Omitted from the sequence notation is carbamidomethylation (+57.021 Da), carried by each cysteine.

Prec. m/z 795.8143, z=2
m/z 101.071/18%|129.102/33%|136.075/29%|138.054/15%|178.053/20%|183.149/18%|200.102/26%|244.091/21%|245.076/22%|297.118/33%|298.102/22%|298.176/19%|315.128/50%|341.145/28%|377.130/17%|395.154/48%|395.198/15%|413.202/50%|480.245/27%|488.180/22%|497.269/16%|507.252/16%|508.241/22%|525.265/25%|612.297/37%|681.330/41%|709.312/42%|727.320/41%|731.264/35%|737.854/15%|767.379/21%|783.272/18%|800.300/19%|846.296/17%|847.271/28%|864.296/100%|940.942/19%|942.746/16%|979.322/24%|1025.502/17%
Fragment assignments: y3 = 377.130; y7 = 864.296; y8 = 979.322; b2 = 200.102; b3 = 315.128; b5 = 525.265; b6 = 612.297; b7 = 727.320; y2-H2O = 245.076; y7-CH4SO = 800.300; y7-H2O = 846.296; y7-NH3 = 847.271; b3-H2O = 297.118; b3-NH3 = 298.102; b4-NH3 = 395.154; b5-H2O = 507.252; b5-NH3 = 508.241; b7-H2O = 709.312; a1 = 101.071; a5 = 497.269; DQ internal = 244.091; PLS internal = 298.176; PDQ internal = 341.145; DPLS internal = 413.202; PDQM[+15.9949] internal = 488.180; PDQM[+15.9949]NE internal = 731.264
ID: QADPLSDPDQM[+15.9949]NED (confidence 0.90)
PTMs: oxidation on M11 | Formula: C62H95N17O30S | Precursor error: -0.7 ppm | Intensity explained: 73% | Taxon: Homo sapiens | Observed mass: 1589.614 Da

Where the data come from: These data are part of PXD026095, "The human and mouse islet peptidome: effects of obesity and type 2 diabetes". The study's record names Homo sapiens and Mus musculus. Enzyme: none (no digestion step). Data acquired on Q Exactive.